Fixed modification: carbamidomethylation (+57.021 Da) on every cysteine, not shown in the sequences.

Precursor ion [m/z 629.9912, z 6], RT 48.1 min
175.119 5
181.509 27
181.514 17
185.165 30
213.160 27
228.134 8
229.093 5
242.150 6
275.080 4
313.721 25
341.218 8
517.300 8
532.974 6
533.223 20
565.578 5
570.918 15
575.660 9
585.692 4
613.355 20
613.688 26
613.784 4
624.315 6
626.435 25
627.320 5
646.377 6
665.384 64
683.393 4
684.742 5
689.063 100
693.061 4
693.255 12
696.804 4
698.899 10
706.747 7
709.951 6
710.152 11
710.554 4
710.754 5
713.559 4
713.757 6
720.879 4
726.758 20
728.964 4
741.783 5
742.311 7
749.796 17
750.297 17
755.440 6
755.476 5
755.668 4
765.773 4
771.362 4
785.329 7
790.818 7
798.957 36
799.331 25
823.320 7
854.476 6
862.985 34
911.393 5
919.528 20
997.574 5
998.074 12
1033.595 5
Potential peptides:
1) VLGEDHPDTASSCNNLAGVLQSLGRLDEAEPLLKR (confidence 90%)
Formula: C159H264N48O56S; Precursor mass error: +0.8 ppm; Intensity explained: 67%; Bonds covered: 14 of 34; Source protein: Uncharacterized protein (CHLRE_16g656200v5, A0A2K3CT72); Residues: 418-452
Ions assigned: 175.119 y(1)+ | 185.165 a(2)+ | 213.160 b(2)+ | 228.134 internal-NL | 229.093 internal-NN | 242.150 internal-LQ | 275.080 internal-CN | 313.721 y(5)++ | 341.218 internal-VLQ | 532.974 y(14)+++ | 575.660 y(15)+++ | 613.355 y(16)+++ | 613.688 y(16)+++ iso1 | 626.435 y(5)+ | 646.377 y(17)+++ | 665.384 y(18)+++ | 689.063 y(19)+++ | 698.899 y(12)++ | 726.758 y(20)+++ | 742.311 b(14)++ | 755.440 y(13)++ | 755.476 y(6)+ | 790.818 b(15)-NH3++ | 798.957 y(14)++ | 799.331 b(15)++ | 854.476 y(15)-NH3++ | 862.985 y(15)++ | 911.393 b(18)-NH3++ | 919.528 y(16)++ | 997.574 y(18)++

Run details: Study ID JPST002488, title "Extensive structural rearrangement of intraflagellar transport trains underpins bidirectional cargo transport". Species sampled: Chlamydomonas reinhardtii. Experimental condition: strain: CC-4422 (dhc1b-3, mt+); genotype: dhc1b-3 temperature-sensitive dynein-2 heavy chain mutant; material: cilia; treatment: 34 °C for 10 hours, in situ DSSO cross-linking; medium: Tris-acetate-phosphate (TAP); extract: DSSO cross-linked peptides, size exclusion chromatography fraction; fraction: SEC A4. The peptides come from proteins digested with trypsin. Acquired on Orbitrap Eclipse.